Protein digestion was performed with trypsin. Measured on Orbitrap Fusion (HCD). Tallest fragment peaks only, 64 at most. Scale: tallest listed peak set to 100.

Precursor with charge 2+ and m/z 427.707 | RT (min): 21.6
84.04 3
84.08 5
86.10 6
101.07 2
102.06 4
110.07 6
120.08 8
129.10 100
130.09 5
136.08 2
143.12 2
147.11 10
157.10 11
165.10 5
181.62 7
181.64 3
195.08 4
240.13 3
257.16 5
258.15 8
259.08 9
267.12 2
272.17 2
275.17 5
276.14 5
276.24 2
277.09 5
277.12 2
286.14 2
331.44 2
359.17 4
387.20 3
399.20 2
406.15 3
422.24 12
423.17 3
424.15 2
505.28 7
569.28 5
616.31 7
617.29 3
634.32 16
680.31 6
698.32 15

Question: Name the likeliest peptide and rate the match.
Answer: {"GVEM(+15.99)FQK": "99%"}

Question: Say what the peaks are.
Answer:
- 84.04: imm E-H2O
- 84.08: imm K-NH3
- 101.07: imm Q
- 102.06: imm E
- 120.08: imm F
- 129.10: a2
- 130.09: y1-NH3
- 147.11: y1
- 157.10: b2
- 257.16: y2-H2O
- 258.15: a3
- 259.08: int. EM(+15.99)-H2O
- 275.17: y2
- 276.14: int. FQ
- 277.09: int. EM(+15.99)
- 286.14: b3
- 399.20: y6++
- 406.15: int. EM(+15.99)F-H2O
- 422.24: y3
- 423.17: int. M(+15.99)FQ
- 424.15: int. EM(+15.99)F
- 505.28: y4-CH4SO
- 569.28: y4
- 634.32: y5-CH4SO
- 680.31: y5-H2O
- 698.32: y5

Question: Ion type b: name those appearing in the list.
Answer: b2 and b3.

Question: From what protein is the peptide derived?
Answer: Elongation factor Tu, chloroplastic (TUFA, P17745), residues 335 to 341 (not unique: other genes encoding it, 1).

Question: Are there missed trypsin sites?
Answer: No.